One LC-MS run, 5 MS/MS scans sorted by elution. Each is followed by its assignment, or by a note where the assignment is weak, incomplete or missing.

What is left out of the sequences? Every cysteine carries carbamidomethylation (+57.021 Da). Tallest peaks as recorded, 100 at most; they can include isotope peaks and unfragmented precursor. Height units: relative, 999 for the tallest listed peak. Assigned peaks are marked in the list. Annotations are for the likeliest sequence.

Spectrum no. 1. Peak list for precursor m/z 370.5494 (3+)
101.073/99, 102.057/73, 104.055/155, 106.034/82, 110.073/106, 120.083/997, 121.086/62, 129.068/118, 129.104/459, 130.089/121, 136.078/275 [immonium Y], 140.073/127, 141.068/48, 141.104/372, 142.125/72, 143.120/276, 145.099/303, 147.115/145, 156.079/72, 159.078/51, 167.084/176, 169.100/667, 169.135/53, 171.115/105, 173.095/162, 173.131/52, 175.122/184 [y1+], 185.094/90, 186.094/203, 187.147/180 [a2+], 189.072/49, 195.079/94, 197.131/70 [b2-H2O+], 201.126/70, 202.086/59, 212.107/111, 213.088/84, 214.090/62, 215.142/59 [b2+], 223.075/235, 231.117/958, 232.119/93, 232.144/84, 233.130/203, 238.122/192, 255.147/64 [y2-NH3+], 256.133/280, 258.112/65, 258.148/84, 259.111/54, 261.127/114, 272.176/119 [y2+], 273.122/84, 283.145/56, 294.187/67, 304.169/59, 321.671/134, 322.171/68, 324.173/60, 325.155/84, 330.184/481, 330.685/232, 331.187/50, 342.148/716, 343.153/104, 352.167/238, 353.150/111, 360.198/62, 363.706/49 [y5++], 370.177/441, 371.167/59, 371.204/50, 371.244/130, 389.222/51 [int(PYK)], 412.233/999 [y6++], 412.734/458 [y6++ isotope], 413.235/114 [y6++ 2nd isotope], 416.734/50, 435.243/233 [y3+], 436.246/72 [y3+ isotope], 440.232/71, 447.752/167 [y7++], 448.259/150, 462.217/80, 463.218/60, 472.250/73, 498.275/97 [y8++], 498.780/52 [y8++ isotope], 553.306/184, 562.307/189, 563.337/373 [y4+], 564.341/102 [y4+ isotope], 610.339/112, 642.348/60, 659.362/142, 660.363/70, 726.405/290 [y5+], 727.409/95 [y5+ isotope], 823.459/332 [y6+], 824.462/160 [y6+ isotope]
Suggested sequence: ITAPYKYPR isolated at M+1
Certainty: 99%
Not ruled out: none
Share of listed intensity explained: 27%

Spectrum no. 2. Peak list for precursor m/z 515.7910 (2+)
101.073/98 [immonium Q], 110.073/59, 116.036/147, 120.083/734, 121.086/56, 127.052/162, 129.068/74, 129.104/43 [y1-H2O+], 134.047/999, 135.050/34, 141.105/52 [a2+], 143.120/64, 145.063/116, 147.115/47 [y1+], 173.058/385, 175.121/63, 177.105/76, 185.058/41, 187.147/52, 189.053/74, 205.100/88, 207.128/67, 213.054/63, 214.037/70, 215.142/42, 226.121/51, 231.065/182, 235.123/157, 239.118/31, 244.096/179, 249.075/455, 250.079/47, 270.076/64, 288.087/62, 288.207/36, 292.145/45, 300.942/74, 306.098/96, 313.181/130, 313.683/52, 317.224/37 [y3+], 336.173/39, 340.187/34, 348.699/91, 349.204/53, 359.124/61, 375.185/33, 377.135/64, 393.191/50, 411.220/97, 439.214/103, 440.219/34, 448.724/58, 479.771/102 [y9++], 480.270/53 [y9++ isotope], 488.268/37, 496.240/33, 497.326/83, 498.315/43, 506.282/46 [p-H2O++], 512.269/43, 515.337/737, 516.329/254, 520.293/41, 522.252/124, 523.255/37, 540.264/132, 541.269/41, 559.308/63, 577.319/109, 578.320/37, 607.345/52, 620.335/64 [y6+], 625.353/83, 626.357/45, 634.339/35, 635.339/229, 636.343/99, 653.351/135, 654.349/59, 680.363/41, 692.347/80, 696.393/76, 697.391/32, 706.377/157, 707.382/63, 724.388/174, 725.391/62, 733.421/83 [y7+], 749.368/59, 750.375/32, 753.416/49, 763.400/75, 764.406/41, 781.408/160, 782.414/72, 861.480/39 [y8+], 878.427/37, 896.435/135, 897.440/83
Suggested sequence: APQLSTDGLK isolated at M+1
Certainty: 80%
Not ruled out: anything else, 20%

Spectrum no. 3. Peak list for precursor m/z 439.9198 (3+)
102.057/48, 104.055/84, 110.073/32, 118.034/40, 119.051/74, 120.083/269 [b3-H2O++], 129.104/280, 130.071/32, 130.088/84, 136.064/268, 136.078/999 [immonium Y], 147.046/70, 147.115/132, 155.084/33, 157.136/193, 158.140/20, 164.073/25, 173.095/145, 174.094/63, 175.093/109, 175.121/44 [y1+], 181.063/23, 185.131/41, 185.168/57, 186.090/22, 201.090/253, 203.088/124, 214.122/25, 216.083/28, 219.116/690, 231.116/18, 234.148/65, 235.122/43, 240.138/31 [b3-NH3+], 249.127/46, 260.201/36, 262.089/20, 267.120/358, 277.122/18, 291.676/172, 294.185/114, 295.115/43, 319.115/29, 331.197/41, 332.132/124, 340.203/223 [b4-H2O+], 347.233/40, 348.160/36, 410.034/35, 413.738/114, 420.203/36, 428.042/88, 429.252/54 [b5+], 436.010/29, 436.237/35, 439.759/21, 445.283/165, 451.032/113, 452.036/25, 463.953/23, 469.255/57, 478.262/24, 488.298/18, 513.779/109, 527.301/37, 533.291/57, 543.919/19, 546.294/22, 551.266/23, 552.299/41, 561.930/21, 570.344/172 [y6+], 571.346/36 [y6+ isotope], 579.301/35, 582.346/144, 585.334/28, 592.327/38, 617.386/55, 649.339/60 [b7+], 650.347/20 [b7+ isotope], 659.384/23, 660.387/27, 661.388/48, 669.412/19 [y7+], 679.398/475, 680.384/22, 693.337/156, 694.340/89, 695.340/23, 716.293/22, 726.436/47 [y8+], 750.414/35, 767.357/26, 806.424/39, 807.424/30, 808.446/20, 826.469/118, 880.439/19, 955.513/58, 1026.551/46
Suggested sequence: KGATAYGVAS[Dehydrated]ALAR
Certainty: 40%
Not ruled out: anything else, 60%

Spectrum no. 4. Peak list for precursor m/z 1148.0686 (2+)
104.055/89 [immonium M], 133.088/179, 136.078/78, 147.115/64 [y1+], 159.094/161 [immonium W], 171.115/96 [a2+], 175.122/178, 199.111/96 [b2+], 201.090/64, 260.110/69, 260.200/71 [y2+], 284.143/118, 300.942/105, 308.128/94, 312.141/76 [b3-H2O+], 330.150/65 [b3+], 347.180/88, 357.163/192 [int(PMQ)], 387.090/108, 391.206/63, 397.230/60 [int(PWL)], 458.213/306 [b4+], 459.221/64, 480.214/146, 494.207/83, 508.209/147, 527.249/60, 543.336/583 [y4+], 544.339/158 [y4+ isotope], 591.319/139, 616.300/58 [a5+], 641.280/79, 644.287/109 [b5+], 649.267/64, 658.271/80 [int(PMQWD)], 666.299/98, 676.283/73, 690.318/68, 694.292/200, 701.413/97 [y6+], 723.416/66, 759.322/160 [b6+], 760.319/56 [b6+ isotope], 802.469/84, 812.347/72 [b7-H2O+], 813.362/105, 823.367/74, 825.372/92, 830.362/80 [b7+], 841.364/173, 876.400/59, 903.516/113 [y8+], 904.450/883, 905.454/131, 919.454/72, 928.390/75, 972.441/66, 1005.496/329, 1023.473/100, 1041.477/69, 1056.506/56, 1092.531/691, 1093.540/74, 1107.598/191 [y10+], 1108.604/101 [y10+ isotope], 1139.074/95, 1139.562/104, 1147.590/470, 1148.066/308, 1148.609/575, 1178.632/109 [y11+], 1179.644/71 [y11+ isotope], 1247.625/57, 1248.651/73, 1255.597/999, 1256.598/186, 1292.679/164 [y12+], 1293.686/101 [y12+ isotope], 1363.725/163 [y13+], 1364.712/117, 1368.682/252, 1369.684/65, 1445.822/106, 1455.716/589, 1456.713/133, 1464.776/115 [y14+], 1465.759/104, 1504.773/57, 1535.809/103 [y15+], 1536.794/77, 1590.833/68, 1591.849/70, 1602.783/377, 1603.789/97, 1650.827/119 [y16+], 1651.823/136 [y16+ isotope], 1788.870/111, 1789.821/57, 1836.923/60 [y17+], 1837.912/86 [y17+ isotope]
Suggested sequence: TPMQWDATANAGFTTGTPWLK isolated at M+1
Certainty: 99%
Not ruled out: none
Share of listed intensity explained: 29%

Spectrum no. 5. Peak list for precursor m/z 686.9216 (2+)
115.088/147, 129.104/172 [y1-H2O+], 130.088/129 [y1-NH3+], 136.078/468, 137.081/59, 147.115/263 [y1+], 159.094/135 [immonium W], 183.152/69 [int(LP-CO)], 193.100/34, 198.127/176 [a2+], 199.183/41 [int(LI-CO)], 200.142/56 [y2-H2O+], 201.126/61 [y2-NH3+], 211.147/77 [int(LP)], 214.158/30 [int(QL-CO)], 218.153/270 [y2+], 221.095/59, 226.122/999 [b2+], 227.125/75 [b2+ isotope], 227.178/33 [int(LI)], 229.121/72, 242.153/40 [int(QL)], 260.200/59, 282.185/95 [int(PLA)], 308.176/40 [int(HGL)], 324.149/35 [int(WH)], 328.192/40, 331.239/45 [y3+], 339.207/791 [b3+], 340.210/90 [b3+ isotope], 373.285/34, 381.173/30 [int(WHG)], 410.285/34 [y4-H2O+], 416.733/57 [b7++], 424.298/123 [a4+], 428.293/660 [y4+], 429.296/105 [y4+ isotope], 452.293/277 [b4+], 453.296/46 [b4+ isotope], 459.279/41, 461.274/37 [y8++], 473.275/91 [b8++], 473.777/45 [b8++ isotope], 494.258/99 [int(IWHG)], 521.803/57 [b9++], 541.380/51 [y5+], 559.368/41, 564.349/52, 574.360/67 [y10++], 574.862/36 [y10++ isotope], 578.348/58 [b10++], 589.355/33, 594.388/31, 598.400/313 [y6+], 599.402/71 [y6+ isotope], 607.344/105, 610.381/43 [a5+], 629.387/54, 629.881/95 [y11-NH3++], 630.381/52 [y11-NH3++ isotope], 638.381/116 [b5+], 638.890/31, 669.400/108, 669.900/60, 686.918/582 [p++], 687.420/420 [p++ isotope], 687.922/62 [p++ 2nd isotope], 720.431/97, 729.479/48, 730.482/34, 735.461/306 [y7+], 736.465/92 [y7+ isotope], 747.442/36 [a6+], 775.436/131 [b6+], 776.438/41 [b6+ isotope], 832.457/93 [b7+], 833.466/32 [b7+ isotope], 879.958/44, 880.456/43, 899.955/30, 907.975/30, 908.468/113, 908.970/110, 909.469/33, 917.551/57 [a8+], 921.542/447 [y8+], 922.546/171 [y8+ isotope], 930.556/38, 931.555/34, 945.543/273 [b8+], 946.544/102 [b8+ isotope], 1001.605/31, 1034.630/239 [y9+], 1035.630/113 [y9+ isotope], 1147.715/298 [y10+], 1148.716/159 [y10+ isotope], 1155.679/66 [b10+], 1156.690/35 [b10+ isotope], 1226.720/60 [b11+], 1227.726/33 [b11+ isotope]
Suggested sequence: PQLIWHGLPLAK
Certainty: 99%
Not ruled out: none
Share of listed intensity explained: 82%
Specificity: one end was not made by the enzyme

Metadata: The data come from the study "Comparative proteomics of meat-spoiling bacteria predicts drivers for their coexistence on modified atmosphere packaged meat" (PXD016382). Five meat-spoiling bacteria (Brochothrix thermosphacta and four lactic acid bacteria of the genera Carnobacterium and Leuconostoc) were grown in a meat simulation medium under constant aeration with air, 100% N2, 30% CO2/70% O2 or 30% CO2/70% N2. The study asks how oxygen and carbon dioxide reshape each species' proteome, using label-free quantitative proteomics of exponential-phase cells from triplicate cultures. The sample: material: bacterial cells; medium: meat simulation medium; time: exponential growth phase. Proteolysis was carried out with trypsin. The measurements used Q Exactive HF-X as the mass spectrometer and HCD for fragmentation.